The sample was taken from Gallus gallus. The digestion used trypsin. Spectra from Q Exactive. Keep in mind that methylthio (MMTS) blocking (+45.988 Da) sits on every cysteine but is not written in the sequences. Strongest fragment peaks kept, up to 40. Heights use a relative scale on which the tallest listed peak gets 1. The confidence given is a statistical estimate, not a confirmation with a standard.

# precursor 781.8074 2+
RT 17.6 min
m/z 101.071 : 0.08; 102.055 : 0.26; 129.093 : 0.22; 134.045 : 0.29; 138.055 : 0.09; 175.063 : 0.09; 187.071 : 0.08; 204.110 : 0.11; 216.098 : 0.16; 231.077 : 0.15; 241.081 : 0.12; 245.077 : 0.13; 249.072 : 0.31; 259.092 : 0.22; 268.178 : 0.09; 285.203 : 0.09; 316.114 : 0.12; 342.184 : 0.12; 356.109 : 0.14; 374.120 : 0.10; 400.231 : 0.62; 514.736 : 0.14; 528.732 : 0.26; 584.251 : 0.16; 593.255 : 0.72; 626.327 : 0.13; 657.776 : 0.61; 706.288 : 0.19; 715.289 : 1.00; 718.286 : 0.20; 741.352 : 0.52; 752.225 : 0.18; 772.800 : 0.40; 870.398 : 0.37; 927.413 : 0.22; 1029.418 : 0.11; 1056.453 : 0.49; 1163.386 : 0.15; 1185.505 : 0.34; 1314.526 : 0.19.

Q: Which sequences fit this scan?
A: KRDPEDEGEEEDD, probability 99%

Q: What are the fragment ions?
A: immonium E (102.06), y1 (134.05), internal EG (187.07), internal EE-H2O (241.08), internal ED (245.08), y2 (249.07), internal EE (259.09), b2-NH3 (268.18), b2 (285.20), internal EGE (316.11), internal EDE-H2O (356.11), internal EDE (374.12), b3 (400.23), b9(2+) (528.73), b10-H2O(2+) (584.25), b10(2+) (593.26), b5 (626.33), b11(2+) (657.78), b12-H2O(2+) (706.29), b12(2+) (715.29), b6 (741.35), precursor-H2O(2+) (772.80), b7 (870.40), b8 (927.41), b9 (1056.45), y10 (1163.39), b10 (1185.51)

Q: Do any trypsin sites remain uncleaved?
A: Yes: after K1 and R2 (2 in all).

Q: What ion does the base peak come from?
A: m/z 715.289 = b12(2+); the first 12 residues (KRDPEDEGEEED), charge 2+.